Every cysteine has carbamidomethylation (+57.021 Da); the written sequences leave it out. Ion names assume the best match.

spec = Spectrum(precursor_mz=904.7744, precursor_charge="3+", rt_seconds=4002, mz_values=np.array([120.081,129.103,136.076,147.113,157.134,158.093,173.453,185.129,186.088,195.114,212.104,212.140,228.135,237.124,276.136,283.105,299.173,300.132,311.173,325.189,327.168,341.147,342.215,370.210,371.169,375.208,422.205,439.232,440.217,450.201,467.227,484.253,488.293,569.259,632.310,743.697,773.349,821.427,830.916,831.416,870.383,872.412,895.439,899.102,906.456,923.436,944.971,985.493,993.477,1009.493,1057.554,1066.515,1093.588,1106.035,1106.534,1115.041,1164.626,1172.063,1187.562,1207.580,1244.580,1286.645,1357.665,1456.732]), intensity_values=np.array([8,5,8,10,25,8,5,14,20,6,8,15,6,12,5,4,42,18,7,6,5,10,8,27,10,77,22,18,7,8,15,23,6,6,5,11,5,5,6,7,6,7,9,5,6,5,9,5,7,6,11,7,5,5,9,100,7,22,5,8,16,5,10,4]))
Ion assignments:
y21 2+: 1115.041
y3: 375.208
b3: 299.173
b4: 370.210
a2: 157.134
b5: 484.253
y22 2+: 1172.063
NA internal: 186.088
NAN internal: 300.132
y12: 1244.580
b5-NH3: 467.227
b2: 185.129
PNE internal: 341.147
y13: 1357.665
y1: 147.113
y21-NH3 2+: 1106.534
y17 2+: 895.439
y18 2+: 944.971
NA-CO internal: 158.093
a4: 342.215
y23 2+: 1207.580
NP internal: 212.104
imm(F): 120.081
y16 2+ 13C: 831.416
y9: 993.477
y20 2+: 1066.515
PNEV internal: 440.217
y4: 488.293
LN internal: 228.135
y19 2+: 1009.493
PNEVE internal: 569.259
y16 2+: 830.916
y1-H2O: 129.103
y11: 1187.562
precursor-NH3 3+: 899.102
y7: 821.427
y21-H2O 2+: 1106.035
y14: 1456.732
Assignment: ALNANPNEVEGFVIGGHGDTTMIPMK (prob. 99%)
Modifications: none
Elemental formula: C117H186N32O38S2
Calculated monoisotopic mass: 2711.3047 Da
Matched intensity: 74%
Bond coverage: 18 of 25
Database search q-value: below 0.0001
Observed mass: 2711.301 Da
Residues whose order the peaks leave open: A1-L2, G11-F12, G16-H17, G18-D19, T20-M22, P24-M25

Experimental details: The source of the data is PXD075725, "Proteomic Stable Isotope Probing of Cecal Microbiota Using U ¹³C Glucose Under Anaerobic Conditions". Conditions of this sample: organism: mouse cecal microbiota; treatment: 100% U-13C glucose labelling; medium: deoxygenated M9 medium with 0.3 g/L sodium thioglycolate; setting: anaerobic incubation. Proteolysis: trypsin. Note that the data were acquired on Orbitrap Fusion Lumos with HCD fragmentation.